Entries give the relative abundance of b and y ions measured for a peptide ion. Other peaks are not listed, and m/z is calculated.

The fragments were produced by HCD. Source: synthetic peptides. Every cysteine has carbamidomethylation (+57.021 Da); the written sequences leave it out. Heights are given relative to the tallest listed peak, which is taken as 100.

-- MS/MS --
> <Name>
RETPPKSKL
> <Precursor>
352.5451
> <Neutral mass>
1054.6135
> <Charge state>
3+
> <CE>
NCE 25
mass/charge|rel. int.|annotation
132.102|11.00|y1
242.629|4.00|b4 2+
260.197|5.00|y2
286.151|17.00|b2
286.692|3.00|y5 2+
335.218|17.00|y6 2+
347.229|11.00|y3
355.203|2.00|b6 2+
385.742|4.00|y7 2+
387.199|100.00|b3
398.719|5.00|b7 2+
450.263|3.00|y8 2+
462.767|27.00|b8 2+
475.324|18.01|y4
484.251|2.00|b4
572.377|45.00|y5
669.429|6.00|y6
709.399|14.00|b6
796.431|4.00|b7

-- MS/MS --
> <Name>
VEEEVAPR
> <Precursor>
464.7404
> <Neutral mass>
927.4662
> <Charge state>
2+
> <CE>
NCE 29
mass/charge|rel. int.|annotation
221.642|3.00|y4 2+
229.118|41.99|b2
272.172|16.00|y2
343.209|29.00|y3
358.161|7.00|b3
442.277|25.00|y4
487.203|3.00|b4
571.320|28.00|y5
700.362|100.00|y6
829.405|33.01|y7

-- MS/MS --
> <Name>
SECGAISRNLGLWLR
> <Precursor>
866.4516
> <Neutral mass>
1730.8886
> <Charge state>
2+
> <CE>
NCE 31
mass/charge|rel. int.|annotation
175.119|50.98|y1
288.203|4.00|y2
474.282|6.00|y3
505.171|5.00|b5
618.255|4.00|b6
644.388|6.00|y5
649.888|4.00|y11 2+
678.399|5.00|y12 2+
722.854|5.00|b13 2+
757.472|3.00|y6
758.414|100.00|y13 2+
861.388|5.00|b8
871.515|14.00|y7
1145.537|4.00|b11
1258.621|24.00|b12
1444.700|6.00|b13
1557.784|18.99|b14

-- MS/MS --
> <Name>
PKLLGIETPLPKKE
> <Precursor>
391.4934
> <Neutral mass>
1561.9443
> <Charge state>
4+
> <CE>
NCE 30
mass/charge|rel. int.|annotation
148.060|6.00|y1
226.155|52.98|b2
251.155|15.00|y4 2+
276.155|42.99|y2
307.697|2.00|y5 2+
311.718|4.00|b6 2+
339.239|12.00|b3
352.210|2.00|y9 3+
356.224|45.00|y6 2+
376.239|10.00|b7 2+
404.250|17.00|y3
406.747|15.00|y7 2+
426.763|28.00|b8 2+
452.323|5.00|b4
471.269|7.00|y8 2+
475.289|2.00|b9 2+
501.303|100.00|y4
509.345|16.00|b5
527.811|1.00|y9 2+
556.322|2.00|y10 2+
614.387|7.00|y5
622.429|6.00|b6
711.440|20.00|y6
751.471|6.00|b7
812.488|3.00|y7
852.519|4.00|b8
941.530|1.00|y8

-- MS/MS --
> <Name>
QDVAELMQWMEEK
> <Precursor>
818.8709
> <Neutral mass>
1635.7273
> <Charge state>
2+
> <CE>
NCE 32
mass/charge|rel. int.|annotation
147.113|31.01|y1
244.093|100.00|b2
276.155|30.00|y2
343.161|68.99|b3
405.198|26.00|y3
414.198|10.00|b4
536.238|58.98|y4
543.241|9.00|b5
722.318|72.02|y5
850.376|36.01|y6
981.417|89.99|y7
1094.501|64.01|y8
1223.543|35.01|y9
1294.581|68.02|y10
1393.649|29.00|y11

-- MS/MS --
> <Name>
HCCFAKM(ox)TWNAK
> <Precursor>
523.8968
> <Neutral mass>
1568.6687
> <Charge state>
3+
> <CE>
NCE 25
mass/charge|rel. int.|annotation
147.113|60.25|y1
218.150|21.92|y2
298.097|31.52|b2
303.102|9.59|b4 2+
332.193|8.22|y3
383.681|12.33|y6 2+
402.668|6.85|b6 2+
447.729|26.03|y7 2+
458.127|19.18|b3
476.185|20.54|b7 2+
483.247|6.85|y8 2+
518.272|24.66|y4
526.709|16.44|b8 2+
556.781|6.85|y9 2+
605.196|30.13|b4
619.320|63.04|y5
619.749|8.22|b9 2+
636.797|38.35|y10 2+
676.233|100.00|b5
676.770|10.96|b10 2+
712.289|17.81|b11 2+
716.812|90.43|y11 2+
766.355|72.61|y6
804.328|31.52|b6
894.450|17.81|y7

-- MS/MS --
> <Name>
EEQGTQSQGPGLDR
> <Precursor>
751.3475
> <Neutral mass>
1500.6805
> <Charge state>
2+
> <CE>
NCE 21
mass/charge|rel. int.|annotation
175.119|10.00|y1
259.092|5.00|b2
290.146|31.01|y2
387.151|13.00|b3
403.230|5.00|y3
444.173|4.00|b4
460.251|3.00|y4
479.241|1.00|y9 2+
529.765|3.00|y10 2+
545.220|11.00|b5
557.304|37.99|y5
614.326|100.00|y6
622.305|75.98|y12 2+
673.279|14.00|b6
686.826|4.00|y13 2+
760.311|7.00|b7
829.416|58.98|y8
888.369|17.00|b8
945.391|8.00|b9
957.475|26.00|y9
1058.522|10.00|y10
1099.465|1.00|b11
1115.544|27.00|y11
1212.549|5.00|b12
1243.603|4.00|y12
1327.576|4.00|b13

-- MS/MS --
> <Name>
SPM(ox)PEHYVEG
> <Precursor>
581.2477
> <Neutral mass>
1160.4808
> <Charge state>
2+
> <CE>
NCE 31
mass/charge|rel. int.|annotation
185.092|22.00|b2
205.082|24.00|y2
304.150|11.00|y3
332.127|18.99|b3
348.145|26.00|b6 2+
429.180|3.00|b4
429.676|100.00|b7 2+
479.210|49.00|b8 2+
489.205|5.00|y8 2+
537.732|36.01|y9 2+
543.732|39.99|b9 2+
558.223|6.00|b5
604.273|12.00|y5
695.282|54.98|b6
830.368|73.00|y7
858.345|32.01|b7
957.413|33.01|b8
977.403|15.00|y8

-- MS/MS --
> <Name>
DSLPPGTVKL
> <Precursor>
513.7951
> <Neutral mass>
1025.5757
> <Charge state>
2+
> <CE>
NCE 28
mass/charge|rel. int.|annotation
132.102|4.00|y1
203.066|10.00|b2
260.197|3.00|y2
307.697|1.00|y6 2+
316.150|4.00|b3
356.224|52.00|y7 2+
412.766|5.00|y8 2+
413.203|1.00|b4
517.334|2.00|y5
614.387|15.00|y6
711.440|100.00|y7
824.524|3.00|y8

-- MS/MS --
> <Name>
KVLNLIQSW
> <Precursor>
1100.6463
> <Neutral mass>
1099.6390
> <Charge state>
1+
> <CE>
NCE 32
mass/charge|rel. int.|annotation
205.097|12.12|y1
341.255|16.16|b3
420.188|11.11|y3
455.298|17.18|b4
568.382|83.84|b5
681.466|100.00|b6
809.524|58.59|b7
896.556|33.33|b8

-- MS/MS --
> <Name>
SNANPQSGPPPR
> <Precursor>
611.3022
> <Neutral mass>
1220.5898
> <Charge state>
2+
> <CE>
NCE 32
mass/charge|rel. int.|annotation
175.119|2.00|y1
202.082|35.01|b2
272.172|4.00|y2
273.119|18.01|b3
369.224|5.00|y3
387.162|8.00|b4
418.225|27.00|y8 2+
466.277|17.00|y4
475.246|2.00|y9 2+
484.215|2.00|b5
523.299|18.99|y5
610.331|24.00|y6
738.389|8.00|y7
835.442|100.00|y8
949.485|18.01|y9
1020.522|10.00|y10

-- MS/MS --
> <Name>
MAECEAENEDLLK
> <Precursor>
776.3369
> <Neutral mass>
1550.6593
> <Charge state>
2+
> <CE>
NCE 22
mass/charge|rel. int.|annotation
147.113|36.35|y1
203.085|45.46|b2
260.197|36.35|y2
332.127|54.54|b3
373.281|9.09|y3
488.308|18.18|y4
492.158|27.27|b4
610.777|27.27|y10 2+
617.350|9.09|y5
621.201|36.35|b5
675.298|72.71|y11 2+
692.238|18.18|b6
710.817|27.27|y12 2+
731.393|54.54|y6
821.280|18.18|b7
860.436|63.62|y7
931.473|100.00|y8
1060.516|54.54|y9
1220.546|81.84|y10
1292.477|9.09|b11
1349.589|27.27|y11
1405.561|18.18|b12
1420.626|9.09|y12

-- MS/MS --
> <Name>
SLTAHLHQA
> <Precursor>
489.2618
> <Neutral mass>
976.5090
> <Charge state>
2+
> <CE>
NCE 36
mass/charge|rel. int.|annotation
201.123|75.98|b2
218.114|32.01|y2
302.171|15.00|b3
303.161|18.99|y5 2+
338.680|6.00|y6 2+
355.172|100.00|y3
373.208|1.00|b4
389.204|16.00|y7 2+
444.738|4.00|b8 2+
445.746|3.00|y8 2+
468.257|28.00|y4
510.267|26.00|b5
605.315|37.99|y5
623.351|26.00|b6
676.353|23.00|y6
777.400|46.00|y7

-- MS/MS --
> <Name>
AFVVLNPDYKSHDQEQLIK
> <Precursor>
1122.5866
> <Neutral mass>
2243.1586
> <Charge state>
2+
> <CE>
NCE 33
mass/charge|rel. int.|annotation
147.113|3.00|y1
219.113|47.00|b2
260.197|4.00|y2
318.181|100.00|b3
373.281|4.00|y3
417.250|46.00|b4
501.340|3.00|y4
530.334|17.00|b5
644.377|4.00|b6
758.441|10.00|y6
800.902|14.00|y13 2+
857.923|11.00|y14 2+
872.420|3.00|b15 2+
873.468|9.00|y7
914.465|8.00|y15 2+
1010.527|4.00|y8
1097.559|18.99|y9
1225.654|8.00|y10
1388.717|8.00|y11
1600.797|16.00|y13